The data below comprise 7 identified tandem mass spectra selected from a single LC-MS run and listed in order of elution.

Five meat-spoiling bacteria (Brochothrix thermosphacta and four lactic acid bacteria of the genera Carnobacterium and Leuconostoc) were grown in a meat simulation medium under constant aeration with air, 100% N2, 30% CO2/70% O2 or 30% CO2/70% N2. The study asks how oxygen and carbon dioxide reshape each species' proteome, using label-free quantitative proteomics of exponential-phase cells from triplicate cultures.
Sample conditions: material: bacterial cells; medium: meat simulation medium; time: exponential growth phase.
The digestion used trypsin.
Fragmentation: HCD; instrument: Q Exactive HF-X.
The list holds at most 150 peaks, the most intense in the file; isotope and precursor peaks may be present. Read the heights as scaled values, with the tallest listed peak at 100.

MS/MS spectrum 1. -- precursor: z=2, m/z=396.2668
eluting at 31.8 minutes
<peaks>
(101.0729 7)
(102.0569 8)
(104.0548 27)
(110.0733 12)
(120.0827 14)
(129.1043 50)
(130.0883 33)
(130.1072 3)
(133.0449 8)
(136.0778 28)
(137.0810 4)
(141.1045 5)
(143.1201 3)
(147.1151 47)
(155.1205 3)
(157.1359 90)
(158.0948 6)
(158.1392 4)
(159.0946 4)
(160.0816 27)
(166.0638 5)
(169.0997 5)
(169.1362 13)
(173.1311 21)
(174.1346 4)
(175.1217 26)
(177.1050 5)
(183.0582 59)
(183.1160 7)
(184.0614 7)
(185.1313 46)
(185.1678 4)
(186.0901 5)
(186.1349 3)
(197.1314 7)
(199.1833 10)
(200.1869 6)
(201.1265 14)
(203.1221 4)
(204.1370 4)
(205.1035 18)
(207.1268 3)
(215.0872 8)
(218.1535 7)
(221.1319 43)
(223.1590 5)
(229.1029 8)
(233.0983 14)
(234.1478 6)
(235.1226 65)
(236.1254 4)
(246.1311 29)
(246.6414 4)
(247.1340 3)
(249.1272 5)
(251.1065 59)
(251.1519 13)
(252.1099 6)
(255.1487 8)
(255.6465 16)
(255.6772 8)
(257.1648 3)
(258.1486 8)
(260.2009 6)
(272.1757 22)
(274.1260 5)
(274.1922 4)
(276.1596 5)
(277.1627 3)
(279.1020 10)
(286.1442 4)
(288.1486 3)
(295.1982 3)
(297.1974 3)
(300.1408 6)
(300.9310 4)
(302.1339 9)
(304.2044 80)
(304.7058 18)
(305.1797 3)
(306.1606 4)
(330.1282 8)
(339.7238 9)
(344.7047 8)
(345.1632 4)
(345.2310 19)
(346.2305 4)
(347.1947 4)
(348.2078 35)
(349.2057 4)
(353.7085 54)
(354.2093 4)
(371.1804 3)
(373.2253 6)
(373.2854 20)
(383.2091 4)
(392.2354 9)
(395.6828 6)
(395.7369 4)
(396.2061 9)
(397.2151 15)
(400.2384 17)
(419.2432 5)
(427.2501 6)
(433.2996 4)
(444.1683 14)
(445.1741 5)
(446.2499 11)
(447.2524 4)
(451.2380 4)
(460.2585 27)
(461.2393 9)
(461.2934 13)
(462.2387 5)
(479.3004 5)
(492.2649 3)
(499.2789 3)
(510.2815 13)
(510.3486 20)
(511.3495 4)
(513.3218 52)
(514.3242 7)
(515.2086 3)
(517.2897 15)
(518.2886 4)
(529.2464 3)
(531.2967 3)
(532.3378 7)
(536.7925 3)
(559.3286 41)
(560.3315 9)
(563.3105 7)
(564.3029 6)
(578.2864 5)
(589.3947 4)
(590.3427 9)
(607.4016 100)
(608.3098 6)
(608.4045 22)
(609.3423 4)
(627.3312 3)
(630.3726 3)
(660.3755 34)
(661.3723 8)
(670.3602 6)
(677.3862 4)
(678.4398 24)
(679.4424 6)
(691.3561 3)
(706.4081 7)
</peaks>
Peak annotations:
147.12  y1
260.20  y2
373.29  y3
510.35  y4
255.68  y4++
607.40  y5
304.20  y5++
678.44  y6
339.72  y6++
185.13  b2
419.24  b4
532.34  b5
129.10  y1-H2O
130.09  y1-NH3
157.14  a2
306.16  internal-APH
348.21  internal-PHI
461.29  internal-PHIL
110.07  H immonium
130.11  y1-H2O isotope
158.14  a2 isotope
186.13  b2 isotope
304.71  y5++ isotope
511.35  y4 isotope
608.40  y5 isotope
679.44  y6 isotope
Interpretation: IAPHILK (99%)
Probable co-eluting peptide: MTVDAVR [z=2] - y1 175.12, b2 233.10, y2 274.19, y3 345.23, y4 460.26, y5 559.33, y6 660.38

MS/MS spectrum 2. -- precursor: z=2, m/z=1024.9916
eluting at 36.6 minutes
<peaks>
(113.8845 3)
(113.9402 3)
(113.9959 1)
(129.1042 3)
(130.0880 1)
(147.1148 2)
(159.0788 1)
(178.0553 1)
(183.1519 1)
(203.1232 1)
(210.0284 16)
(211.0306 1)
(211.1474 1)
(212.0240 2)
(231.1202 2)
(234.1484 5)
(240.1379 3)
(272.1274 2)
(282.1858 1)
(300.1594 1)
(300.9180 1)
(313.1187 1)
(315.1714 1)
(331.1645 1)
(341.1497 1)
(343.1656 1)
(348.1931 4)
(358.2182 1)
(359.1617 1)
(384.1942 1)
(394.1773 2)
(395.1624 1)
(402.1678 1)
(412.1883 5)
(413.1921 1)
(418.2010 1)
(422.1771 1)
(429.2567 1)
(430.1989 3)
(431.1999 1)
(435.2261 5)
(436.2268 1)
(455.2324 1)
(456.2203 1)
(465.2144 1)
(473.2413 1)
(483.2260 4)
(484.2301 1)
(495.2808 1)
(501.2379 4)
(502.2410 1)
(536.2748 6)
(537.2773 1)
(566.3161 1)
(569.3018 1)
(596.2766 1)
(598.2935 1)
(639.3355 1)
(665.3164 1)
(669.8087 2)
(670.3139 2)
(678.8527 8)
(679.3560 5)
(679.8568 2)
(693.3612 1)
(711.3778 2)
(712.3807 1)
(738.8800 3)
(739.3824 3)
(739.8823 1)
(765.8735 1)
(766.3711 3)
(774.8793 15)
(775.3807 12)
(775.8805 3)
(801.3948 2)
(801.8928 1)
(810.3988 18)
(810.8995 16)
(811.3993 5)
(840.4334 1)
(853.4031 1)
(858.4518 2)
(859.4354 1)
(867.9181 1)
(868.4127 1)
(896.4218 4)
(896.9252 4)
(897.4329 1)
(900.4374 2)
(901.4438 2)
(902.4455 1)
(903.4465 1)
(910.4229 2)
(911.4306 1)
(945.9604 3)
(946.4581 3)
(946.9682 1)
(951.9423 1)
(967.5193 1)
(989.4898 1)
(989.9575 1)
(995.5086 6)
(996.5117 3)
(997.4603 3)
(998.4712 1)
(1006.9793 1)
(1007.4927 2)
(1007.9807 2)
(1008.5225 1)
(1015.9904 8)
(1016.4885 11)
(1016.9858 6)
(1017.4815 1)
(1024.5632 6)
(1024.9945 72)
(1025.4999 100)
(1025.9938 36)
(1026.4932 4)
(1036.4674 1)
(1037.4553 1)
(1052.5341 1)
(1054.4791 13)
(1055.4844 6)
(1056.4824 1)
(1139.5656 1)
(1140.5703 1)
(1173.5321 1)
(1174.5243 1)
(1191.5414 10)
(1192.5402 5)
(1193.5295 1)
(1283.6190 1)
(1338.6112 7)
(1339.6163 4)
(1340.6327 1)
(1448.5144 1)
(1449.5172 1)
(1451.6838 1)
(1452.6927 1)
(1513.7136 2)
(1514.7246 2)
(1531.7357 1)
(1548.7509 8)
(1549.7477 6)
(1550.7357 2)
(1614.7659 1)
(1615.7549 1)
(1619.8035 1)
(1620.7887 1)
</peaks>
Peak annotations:
147.11  y1
234.15  y2
348.19  y3
435.23  y4
536.27  y5
665.32  y6
766.37  y7
853.40  y8
910.42  y9
997.46  y10
1054.48  y11
1191.54  y12
596.28  y12++
1338.61  y13
669.81  y13++
1548.75  y15
774.88  y15++
1619.80  y16
810.40  y16++
867.92  y17++
896.42  y18++
945.96  y19++
159.08  b2
315.17  b4
430.20  b5
501.24  b6
598.29  b7
711.38  b8
858.45  b9
995.51  b10
1052.53  b11
1139.57  b12
1283.62  b14
1513.71  b16
1614.77  b17
951.94  b20++
129.10  y1-H2O
130.09  y1-NH3
331.16  y3-NH3
418.20  y4-NH3
1036.47  y11-H2O
1037.46  y11-NH3
1173.53  y12-H2O
1531.74  y15-NH3
765.87  y15-H2O++
801.39  y16-H2O++
240.14  b3-H2O
412.19  b5-H2O
483.23  b6-H2O
693.36  b8-H2O
840.43  b9-H2O
473.24  a6
967.52  a10
1015.99  prec-H2O++
1016.49  prec-NH3++
1024.99  prec++
183.15  internal-PI-CO
211.15  internal-PI
272.13  internal-VGD
282.19  internal-API
341.15  internal-GDAP
343.17  internal-VGDA
358.22  internal-PIF
359.16  internal-SVGD
429.26  internal-APIF
495.28  internal-PIFH
639.34  internal-PIFHGS
413.19  b5-H2O isotope
431.20  b5 isotope
436.23  y4 isotope
484.23  b6-H2O isotope
502.24  b6 isotope
537.28  y5 isotope
670.31  y13++ isotope
712.38  b8 isotope
775.38  y15++ isotope
775.88  y15++ 2nd isotope
801.89  y16-H2O++ isotope
810.90  y16++ isotope
811.40  y16++ 2nd isotope
868.41  y17++ isotope
896.93  y18++ isotope
897.43  y18++ 2nd isotope
911.43  y9 isotope
946.46  y19++ isotope
946.97  y19++ 2nd isotope
996.51  b10 isotope
998.47  y10 isotope
1016.99  prec-NH3++ isotope
1017.48  prec-NH3++ 2nd isotope
1025.50  prec++ isotope
1025.99  prec++ 2nd isotope
1026.49  prec++ 3rd isotope
1055.48  y11 isotope
1056.48  y11 2nd isotope
1140.57  b12 isotope
1192.54  y12 isotope
1339.62  y13 isotope
1514.72  b16 isotope
1549.75  y15 isotope
Interpretation: ASVGDAPIFHGSGSTETSNSK (99%)

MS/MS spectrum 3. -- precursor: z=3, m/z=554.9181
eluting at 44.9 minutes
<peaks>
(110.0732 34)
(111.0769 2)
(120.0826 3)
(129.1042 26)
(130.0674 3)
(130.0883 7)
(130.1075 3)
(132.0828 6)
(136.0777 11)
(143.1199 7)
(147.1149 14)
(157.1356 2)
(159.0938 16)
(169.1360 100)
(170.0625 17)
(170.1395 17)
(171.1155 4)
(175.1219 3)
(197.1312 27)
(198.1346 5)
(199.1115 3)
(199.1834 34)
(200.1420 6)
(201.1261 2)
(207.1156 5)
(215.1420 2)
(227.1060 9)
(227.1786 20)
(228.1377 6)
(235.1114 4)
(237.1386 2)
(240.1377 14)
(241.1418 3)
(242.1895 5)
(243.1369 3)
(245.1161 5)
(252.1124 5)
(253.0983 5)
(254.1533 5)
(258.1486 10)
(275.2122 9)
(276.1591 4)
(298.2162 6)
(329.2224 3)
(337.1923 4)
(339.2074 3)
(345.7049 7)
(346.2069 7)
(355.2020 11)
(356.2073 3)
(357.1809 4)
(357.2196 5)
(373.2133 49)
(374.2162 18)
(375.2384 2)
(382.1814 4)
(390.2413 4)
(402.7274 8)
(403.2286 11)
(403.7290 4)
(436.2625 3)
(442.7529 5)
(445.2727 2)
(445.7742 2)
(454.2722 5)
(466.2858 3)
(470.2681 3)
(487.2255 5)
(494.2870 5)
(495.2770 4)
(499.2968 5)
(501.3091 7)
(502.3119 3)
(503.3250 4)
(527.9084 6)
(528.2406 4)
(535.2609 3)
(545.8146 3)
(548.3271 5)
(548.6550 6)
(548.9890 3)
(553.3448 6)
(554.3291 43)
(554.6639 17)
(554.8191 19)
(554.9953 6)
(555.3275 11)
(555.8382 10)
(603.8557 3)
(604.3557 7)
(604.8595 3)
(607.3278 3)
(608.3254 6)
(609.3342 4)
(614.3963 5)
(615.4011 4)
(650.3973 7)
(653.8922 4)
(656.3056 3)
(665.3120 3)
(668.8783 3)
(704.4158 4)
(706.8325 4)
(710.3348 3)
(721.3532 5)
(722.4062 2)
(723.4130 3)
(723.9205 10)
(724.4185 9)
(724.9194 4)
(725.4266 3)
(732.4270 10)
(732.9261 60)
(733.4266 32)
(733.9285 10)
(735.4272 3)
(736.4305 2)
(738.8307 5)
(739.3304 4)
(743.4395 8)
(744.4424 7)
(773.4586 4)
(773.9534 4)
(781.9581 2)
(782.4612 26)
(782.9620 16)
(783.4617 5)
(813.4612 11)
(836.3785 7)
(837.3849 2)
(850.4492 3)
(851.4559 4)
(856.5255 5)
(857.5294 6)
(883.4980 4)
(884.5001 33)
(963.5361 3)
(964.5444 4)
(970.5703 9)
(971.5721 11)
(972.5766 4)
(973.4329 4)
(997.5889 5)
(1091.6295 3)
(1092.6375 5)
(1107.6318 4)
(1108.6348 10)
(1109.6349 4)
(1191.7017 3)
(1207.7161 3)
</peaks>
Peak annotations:
175.12  y1
375.24  y3
721.35  y5
836.38  y6
973.43  y7
487.23  y7++
665.31  y10++
738.83  y11++
535.26  y8-NH3++
656.31  y10-H2O++
706.83  y11-CH4SO++
110.07  H immonium
159.09  W immonium
111.08  H immonium isotope
739.33  y11++ isotope
837.38  y6 isotope
Interpretation: WM[Oxidation]ENIHDWC[Carbamidomethyl]ISR (90%)
Probable co-eluting peptide: LLAYFIDKK [z=2] - y1 147.11, b2 227.18, y2 275.21, b3 298.22, y3 390.24, y4 503.33, y5 650.40, y6 813.46, y7 884.50, y8 997.59

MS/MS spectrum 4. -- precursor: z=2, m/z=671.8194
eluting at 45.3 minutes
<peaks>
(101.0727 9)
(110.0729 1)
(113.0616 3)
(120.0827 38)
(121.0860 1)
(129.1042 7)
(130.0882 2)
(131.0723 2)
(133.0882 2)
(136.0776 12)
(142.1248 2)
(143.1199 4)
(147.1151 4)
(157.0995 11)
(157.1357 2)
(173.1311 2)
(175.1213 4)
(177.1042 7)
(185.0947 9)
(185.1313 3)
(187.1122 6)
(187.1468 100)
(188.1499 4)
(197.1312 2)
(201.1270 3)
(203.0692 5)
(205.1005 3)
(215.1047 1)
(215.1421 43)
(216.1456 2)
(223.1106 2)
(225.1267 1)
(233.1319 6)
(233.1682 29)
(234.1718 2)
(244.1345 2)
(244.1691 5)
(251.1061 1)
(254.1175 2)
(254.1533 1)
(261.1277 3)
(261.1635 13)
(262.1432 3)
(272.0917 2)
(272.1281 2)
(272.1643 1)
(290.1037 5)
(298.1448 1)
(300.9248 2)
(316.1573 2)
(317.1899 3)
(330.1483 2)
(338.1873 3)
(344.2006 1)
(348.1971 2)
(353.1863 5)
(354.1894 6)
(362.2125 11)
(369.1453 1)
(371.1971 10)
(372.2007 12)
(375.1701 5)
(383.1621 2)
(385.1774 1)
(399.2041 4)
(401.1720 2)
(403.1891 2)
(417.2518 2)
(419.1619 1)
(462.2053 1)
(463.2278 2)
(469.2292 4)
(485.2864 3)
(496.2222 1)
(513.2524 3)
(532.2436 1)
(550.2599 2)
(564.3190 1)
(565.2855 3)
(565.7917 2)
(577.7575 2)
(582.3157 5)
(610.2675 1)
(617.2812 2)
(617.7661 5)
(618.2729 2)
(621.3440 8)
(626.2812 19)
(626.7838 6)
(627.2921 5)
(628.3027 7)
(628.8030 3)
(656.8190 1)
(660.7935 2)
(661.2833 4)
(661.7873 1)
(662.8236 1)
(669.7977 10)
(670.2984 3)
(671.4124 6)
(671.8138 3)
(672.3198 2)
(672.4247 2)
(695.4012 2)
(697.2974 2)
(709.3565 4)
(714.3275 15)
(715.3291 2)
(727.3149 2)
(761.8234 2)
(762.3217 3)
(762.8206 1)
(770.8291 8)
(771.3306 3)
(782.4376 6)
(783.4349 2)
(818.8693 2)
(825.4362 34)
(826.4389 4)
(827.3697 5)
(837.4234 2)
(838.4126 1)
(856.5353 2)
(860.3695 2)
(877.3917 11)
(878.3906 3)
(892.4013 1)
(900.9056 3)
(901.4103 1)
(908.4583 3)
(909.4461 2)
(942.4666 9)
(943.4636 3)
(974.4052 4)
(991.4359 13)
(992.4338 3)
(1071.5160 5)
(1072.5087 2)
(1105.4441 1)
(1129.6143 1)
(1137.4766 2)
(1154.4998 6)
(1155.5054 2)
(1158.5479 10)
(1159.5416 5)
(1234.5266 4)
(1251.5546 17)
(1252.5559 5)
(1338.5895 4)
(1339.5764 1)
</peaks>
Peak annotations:
175.12  y1
338.19  y2
469.23  y3
582.32  y4
695.40  y5
782.44  y6
942.47  y7
1071.52  y8
1158.55  y9
628.30  y10++
185.09  b2
272.13  b3
401.17  b4
565.29  y4-NH3
463.23  y7-NH3++
254.12  b3-H2O
383.16  b4-H2O
157.10  a2
244.13  a3
136.08  Y immonium
628.80  y10++ isotope
783.43  y6 isotope
943.46  y7 isotope
1159.54  y9 isotope
Interpretation: SPSEC[Carbamidomethyl]SILMYR (90%)
Probable co-eluting peptide: TLFLSDSPYNYSNNHDK [z=3] - y1 147.12, b2 215.14, y2 262.14, b3 362.21, y3 399.20, y4 513.25, y5 627.29, y6 714.33, y7 877.39, y8 991.44, y9 1154.50, y10 1251.55, y11 1338.59

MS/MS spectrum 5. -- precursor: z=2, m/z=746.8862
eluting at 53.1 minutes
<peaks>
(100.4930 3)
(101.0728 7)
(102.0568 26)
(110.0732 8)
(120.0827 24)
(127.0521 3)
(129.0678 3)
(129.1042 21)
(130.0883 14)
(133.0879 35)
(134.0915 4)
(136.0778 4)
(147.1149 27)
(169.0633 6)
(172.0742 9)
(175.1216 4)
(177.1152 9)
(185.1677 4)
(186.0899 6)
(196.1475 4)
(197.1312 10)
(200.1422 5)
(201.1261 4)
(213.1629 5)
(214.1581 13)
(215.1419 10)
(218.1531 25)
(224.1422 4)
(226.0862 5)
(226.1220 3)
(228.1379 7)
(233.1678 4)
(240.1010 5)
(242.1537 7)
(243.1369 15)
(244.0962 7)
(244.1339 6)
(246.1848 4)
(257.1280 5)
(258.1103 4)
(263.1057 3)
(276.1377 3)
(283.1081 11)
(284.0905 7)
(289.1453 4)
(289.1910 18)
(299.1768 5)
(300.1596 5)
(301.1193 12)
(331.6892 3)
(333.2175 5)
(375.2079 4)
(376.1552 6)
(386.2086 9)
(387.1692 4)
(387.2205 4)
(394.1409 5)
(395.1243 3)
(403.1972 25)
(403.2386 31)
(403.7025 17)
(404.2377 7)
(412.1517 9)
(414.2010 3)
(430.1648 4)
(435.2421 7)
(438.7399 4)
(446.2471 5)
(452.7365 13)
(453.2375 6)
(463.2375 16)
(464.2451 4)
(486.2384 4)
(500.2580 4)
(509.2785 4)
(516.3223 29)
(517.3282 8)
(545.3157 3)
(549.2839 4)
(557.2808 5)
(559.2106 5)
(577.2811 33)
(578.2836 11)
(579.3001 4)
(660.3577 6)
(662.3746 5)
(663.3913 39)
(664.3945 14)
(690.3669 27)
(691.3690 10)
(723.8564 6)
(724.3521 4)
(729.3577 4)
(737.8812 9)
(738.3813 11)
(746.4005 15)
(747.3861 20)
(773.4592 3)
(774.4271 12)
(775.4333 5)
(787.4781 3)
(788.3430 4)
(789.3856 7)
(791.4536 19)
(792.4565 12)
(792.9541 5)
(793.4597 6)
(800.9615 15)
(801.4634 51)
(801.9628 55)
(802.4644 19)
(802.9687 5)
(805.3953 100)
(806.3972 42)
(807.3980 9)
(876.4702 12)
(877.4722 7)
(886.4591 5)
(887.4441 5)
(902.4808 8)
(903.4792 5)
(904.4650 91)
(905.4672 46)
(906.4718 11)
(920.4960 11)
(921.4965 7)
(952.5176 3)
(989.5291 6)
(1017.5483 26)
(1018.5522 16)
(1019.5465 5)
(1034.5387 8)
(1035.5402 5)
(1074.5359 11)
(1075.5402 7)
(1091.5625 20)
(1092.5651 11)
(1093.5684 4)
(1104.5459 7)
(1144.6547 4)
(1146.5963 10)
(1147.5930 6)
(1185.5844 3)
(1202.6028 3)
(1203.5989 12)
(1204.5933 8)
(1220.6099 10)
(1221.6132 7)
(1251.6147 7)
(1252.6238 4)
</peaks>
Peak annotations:
147.11  y1
218.15  y2
660.36  y5
902.48  y7
989.53  y8
1104.55  y9
1251.61  y10
242.15  b2
129.10  y1-H2O
130.09  y1-NH3
200.14  y2-H2O
201.13  y2-NH3
224.14  b2-H2O
486.24  b4-H2O
101.07  a1
214.16  a2
737.88  prec-H2O++
738.38  prec-NH3++
102.06  E immonium
120.08  F immonium
903.48  y7 isotope
1252.62  y10 isotope
Interpretation: QLFDSLEWQQAK (90%)

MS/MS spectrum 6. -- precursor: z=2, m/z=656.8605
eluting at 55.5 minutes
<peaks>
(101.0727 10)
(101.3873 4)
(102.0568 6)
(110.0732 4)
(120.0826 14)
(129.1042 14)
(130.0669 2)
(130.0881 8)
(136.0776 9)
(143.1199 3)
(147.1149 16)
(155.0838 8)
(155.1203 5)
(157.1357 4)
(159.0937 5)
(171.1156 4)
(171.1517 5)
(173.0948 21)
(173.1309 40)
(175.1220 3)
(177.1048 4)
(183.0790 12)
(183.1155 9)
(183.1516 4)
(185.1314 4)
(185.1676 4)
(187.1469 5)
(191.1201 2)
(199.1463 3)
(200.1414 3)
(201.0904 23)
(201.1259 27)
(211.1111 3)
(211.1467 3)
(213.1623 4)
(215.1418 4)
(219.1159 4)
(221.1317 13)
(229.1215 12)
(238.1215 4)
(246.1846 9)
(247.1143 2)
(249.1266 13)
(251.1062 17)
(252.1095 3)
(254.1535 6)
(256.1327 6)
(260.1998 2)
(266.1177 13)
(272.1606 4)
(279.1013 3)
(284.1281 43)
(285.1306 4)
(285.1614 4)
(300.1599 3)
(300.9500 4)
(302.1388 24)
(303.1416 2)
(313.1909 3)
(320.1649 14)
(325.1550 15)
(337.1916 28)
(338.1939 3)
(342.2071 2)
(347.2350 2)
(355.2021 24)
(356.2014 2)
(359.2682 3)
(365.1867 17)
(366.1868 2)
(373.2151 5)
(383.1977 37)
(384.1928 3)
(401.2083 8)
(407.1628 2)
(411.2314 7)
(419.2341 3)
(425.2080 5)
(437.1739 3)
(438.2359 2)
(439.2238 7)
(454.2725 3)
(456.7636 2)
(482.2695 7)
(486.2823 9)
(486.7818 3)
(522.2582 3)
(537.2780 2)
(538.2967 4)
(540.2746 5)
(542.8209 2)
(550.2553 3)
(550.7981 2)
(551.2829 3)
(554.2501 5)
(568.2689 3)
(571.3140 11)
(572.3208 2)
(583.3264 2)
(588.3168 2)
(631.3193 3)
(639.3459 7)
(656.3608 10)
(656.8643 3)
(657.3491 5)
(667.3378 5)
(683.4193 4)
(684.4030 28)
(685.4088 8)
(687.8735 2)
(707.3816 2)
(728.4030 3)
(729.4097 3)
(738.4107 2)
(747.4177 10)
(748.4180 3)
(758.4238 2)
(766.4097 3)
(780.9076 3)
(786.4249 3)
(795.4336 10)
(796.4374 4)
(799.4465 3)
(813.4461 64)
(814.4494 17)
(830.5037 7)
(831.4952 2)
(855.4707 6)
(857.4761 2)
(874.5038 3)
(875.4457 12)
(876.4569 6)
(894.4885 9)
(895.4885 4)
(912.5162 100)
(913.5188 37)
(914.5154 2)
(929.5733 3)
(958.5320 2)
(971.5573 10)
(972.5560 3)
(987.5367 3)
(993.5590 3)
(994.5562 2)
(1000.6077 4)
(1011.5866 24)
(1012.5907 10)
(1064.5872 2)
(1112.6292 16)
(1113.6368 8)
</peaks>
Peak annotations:
147.11  y1
537.28  y5
747.42  y7
894.49  y8
993.56  y9
1064.59  y10
249.13  b2
320.16  b3
419.23  b4
129.10  y1-H2O
130.09  y1-NH3
683.42  y7-CH4SO
221.13  a2
656.86  prec++
120.08  F immonium
748.42  y7 isotope
895.49  y8 isotope
994.56  y9 isotope
Interpretation: TFAVFPIGSVM[Oxidation]K (90%)

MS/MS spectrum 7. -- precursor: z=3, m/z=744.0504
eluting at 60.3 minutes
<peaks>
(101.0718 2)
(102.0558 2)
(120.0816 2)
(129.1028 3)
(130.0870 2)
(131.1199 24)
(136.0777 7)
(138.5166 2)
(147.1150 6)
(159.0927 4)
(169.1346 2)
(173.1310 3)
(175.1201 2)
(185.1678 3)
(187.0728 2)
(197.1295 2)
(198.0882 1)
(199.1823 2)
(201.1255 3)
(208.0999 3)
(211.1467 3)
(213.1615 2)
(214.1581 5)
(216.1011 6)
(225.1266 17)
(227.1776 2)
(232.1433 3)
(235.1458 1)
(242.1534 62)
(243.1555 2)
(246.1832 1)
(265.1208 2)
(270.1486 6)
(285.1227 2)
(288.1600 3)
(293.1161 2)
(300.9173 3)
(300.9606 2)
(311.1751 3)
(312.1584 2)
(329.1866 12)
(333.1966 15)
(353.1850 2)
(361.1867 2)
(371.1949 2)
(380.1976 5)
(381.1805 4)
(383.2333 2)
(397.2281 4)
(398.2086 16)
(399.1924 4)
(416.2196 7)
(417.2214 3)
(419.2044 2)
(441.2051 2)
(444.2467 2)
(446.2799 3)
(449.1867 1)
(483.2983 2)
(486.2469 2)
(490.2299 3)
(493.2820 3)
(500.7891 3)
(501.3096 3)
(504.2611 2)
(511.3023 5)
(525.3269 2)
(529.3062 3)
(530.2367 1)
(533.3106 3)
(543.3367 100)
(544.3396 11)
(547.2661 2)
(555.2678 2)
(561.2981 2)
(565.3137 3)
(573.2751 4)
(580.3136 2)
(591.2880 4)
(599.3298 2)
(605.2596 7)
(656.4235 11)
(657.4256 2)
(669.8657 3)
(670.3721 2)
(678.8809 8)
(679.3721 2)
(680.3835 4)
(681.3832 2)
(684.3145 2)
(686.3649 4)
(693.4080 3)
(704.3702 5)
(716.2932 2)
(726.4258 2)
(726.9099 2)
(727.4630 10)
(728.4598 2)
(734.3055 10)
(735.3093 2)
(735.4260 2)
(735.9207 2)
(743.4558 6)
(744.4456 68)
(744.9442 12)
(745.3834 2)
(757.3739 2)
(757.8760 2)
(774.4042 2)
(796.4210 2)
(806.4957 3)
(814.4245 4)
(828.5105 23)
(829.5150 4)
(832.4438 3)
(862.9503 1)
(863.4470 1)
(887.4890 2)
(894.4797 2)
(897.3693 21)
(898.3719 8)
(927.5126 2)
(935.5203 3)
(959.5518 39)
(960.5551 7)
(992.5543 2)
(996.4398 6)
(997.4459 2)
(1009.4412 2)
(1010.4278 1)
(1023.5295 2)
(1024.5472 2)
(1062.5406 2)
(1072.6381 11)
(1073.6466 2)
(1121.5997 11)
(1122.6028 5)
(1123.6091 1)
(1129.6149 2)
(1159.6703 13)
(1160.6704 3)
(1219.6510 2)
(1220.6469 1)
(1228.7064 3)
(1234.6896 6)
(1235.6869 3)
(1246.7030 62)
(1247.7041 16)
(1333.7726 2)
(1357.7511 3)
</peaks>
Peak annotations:
175.12  y1
232.14  y2
361.19  y3
490.23  y4
605.26  y5
734.31  y6
897.37  y7
449.19  y7++
996.44  y8
555.27  y9++
201.13  b2
580.31  b5
693.41  b6
806.50  b7
935.52  b8
992.55  b9
1121.60  b10
561.30  b10++
1234.69  b11
716.29  y6-H2O
173.13  a2
102.06  E immonium
136.08  Y immonium
735.31  y6 isotope
898.37  y7 isotope
997.45  y8 isotope
1122.60  b10 isotope
1123.61  b10 2nd isotope
1235.69  b11 isotope
Interpretation: SLIEHILEGELVYEDEEGR (90%)
Probable co-eluting peptide: IQSSIMTAIPLWK [z=2] - y1 147.12, b2 242.15, b3 329.19, y2 333.20, b4 416.22, y3 446.28, b5 529.31, y4 543.34, y5 656.42, y6 727.46, y7 828.51, y8 959.55, y9 1072.64, y10 1159.67, y11 1246.70